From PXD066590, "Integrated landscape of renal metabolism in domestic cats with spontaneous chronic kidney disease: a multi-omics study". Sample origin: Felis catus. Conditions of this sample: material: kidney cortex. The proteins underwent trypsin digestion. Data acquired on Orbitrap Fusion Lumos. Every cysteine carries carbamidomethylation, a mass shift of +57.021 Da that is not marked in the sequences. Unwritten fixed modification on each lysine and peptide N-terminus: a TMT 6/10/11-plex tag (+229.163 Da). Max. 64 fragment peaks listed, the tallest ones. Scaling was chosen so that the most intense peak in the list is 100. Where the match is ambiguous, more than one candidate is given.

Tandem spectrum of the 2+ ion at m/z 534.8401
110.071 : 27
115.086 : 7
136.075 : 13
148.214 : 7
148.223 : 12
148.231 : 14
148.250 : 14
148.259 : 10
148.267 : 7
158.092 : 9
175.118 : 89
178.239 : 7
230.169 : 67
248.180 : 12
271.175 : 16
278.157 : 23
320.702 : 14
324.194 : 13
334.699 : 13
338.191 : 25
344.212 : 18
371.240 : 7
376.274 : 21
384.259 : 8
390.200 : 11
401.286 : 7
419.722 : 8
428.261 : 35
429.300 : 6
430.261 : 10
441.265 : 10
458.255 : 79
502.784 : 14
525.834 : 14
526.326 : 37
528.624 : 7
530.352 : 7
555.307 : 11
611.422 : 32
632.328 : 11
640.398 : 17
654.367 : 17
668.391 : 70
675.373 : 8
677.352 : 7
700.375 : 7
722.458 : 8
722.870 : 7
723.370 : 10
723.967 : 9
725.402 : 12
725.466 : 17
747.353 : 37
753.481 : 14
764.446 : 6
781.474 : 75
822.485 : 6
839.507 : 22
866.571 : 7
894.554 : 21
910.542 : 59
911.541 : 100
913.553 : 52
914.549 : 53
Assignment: NNPILLR (very strong, 99%)
Monoisotopic mass: 1067.6654 Da
Precursor error: +0.2 ppm
Bond coverage: 6 of 6
Source protein: Folate hydrolase 1 (FOLH1, A0ABI7Y0K5)
Location: 657-663
Organism: Felis catus
Measured neutral mass: 1067.666 Da
Residues whose order the peaks leave open: none
Peaks accounted for:
110.071 : 27 [?]
115.086 : 7 [?]
136.075 : 13 [?]
148.214 : 7 [?]
148.223 : 12 [?]
148.231 : 14 [?]
148.250 : 14 [?]
148.259 : 10 [?]
148.267 : 7 [?]
158.092 : 9 [y1-NH3+]
175.118 : 89 [y1+]
178.239 : 7 [?]
230.169 : 67 [whole tag]
248.180 : 12 [?]
271.175 : 16 [y2-NH3+]
278.157 : 23 [?]
320.702 : 14 [?]
324.194 : 13 [?]
334.699 : 13 [?]
338.191 : 25 [?]
344.212 : 18 [b1+]
371.240 : 7 [?]
376.274 : 21 [?]
384.259 : 8 [y3-NH3+]
390.200 : 11 [?]
401.286 : 7 [y3+]
419.722 : 8 [?]
428.261 : 35 [?]
429.300 : 6 [?]
430.261 : 10 [a2+]
441.265 : 10 [?]
458.255 : 79 [b2+]
502.784 : 14 [?]
525.834 : 14 [precursor-H2O++]
526.326 : 37 [precursor-NH3++]
528.624 : 7 [?]
530.352 : 7 [?]
555.307 : 11 [b3+]
611.422 : 32 [y5+]
632.328 : 11 [?]
640.398 : 17 [a4+]
654.367 : 17 [?]
668.391 : 70 [b4+]
675.373 : 8 [?]
677.352 : 7 [?]
700.375 : 7 [?]
722.458 : 8 [?]
722.870 : 7 [?]
723.370 : 10 [?]
723.967 : 9 [?]
725.402 : 12 [?]
725.466 : 17 [y6+]
747.353 : 37 [?]
753.481 : 14 [a5+]
764.446 : 6 [b5-NH3+]
781.474 : 75 [b5+]
822.485 : 6 [?]
839.507 : 22 [?]
866.571 : 7 [?]
894.554 : 21 [b6+]
910.542 : 59 [?]
911.541 : 100 [?]
913.553 : 52 [?]
914.549 : 53 [?]